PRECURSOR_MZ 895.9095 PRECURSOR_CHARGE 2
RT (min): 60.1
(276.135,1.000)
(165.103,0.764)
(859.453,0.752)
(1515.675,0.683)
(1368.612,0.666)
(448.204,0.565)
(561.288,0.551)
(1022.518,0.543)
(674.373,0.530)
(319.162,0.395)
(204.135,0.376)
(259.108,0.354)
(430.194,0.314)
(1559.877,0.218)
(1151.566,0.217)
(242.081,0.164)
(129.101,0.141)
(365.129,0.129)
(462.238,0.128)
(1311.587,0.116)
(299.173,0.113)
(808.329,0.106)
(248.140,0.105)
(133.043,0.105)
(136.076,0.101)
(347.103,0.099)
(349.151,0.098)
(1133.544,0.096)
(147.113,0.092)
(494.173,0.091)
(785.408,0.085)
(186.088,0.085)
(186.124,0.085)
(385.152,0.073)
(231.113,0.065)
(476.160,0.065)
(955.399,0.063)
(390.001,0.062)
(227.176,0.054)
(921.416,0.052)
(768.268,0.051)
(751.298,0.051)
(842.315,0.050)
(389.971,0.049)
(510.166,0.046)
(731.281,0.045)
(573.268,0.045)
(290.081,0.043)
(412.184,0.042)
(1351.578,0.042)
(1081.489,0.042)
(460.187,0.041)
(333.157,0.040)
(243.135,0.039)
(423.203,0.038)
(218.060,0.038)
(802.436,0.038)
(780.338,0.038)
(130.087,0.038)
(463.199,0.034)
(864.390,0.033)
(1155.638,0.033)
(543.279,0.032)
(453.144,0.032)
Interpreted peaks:
147.113: y1
204.135: y2
319.162: y3
448.204: y4
561.288: y5
674.373: y6
802.436: y7
859.453: y8
1022.518: y9
1151.566: y10
1311.587: y11
1368.612: y12
1515.675: y13
276.135: b2
423.203: b3
130.087: y1-NH3
186.124: y2-H2O
430.194: y4-H2O
543.279: y5-H2O
785.408: y7-NH3
1133.544: y10-H2O
1351.578: y12-NH3
259.108: b2-NH3
463.199: b4-NH3
248.140: a2
186.088: internal GQ
218.060: internal GC(cam)
227.176: internal LI
243.135: internal IE
290.081: internal C(cam)E
299.173: internal GQL
333.157: internal QFG
347.103: internal GC(cam)E
349.151: internal YGQ
365.129: internal FGC(cam)
453.144: internal C(cam)EY
462.238: internal YGQL
494.173: internal FGC(cam)E
510.166: internal GC(cam)EY
133.043: imm C(cam)
136.076: imm Y
Best candidate: FQFGC(cam)EYGQLIEN(deam)GK (confidence 99%)
Mods: carbamidomethylation on C5 and deamidation on N13; Chemical formula: C80H115N19O26S; Protein match: TldD/PmbA family protein (FUT82_12645, A0A0B7GX77); Protein positions: 399-413

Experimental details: Conditions of this sample: organism: Treponema phagedenis; material: cell pellet. The sample was digested using trypsin. The mass spectrometer used for acquisition was Q Exactive.